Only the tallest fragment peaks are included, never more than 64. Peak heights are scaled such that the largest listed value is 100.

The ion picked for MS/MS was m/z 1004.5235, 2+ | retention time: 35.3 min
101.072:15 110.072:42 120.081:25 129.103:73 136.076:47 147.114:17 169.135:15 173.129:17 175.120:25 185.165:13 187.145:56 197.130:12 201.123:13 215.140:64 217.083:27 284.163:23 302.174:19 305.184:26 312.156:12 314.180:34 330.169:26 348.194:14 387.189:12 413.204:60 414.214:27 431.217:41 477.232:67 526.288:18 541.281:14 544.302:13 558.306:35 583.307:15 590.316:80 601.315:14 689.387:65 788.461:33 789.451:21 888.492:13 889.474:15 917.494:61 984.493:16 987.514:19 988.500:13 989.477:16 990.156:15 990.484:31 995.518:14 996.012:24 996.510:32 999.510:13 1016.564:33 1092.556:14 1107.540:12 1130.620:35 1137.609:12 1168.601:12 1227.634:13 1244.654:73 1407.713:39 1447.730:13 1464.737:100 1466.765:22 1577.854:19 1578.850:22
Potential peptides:
#1 TLSELGYNNVEVVLGDGTK - 99%
Mass error: +8.2 ppm
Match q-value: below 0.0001
Protein match: Protein-L-isoaspartate O-methyltransferase (pcm, Q6M116)
Protein positions: 120-138
Organism: Methanococcus maripaludis
Assignments: 129.103 y1-H2O; 136.076 imm(Y); 147.114 y1; 173.129 int LS-CO; 187.145 a2; 197.130 b2-H2O; 201.123 int LS; 215.140 b2; 217.083 int SE; 284.163 b3-H2O; 302.174 b3; 305.184 y3; 312.156 int LSE-H2O; 330.169 int LSE; 387.189 int SELG; 413.204 b4-H2O; 431.217 b4; 477.232 y5; 526.288 b5-H2O; 544.302 b5; 583.307 b6-H2O; 590.316 y6; 601.315 b6; 689.387 y7; 788.461 y8; 917.494 y9; 995.518 precursor-H2O²⁺; 996.012 precursor-NH3²⁺; 996.510 precursor-NH3²⁺+i; 1016.564 y10; 1130.620 y11; 1227.634 y12-NH3; 1244.654 y12; 1407.713 y13; 1447.730 y14-NH3; 1464.737 y14

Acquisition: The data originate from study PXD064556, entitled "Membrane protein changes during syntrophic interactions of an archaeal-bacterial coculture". The study's record names Nitratidesulfovibrio vulgaris str. Hildenborough and Methanococcus maripaludis S2. Proteolytic enzyme: trypsin. The fragmentation method was HCD, and the measurements were made on Orbitrap Exploris 480.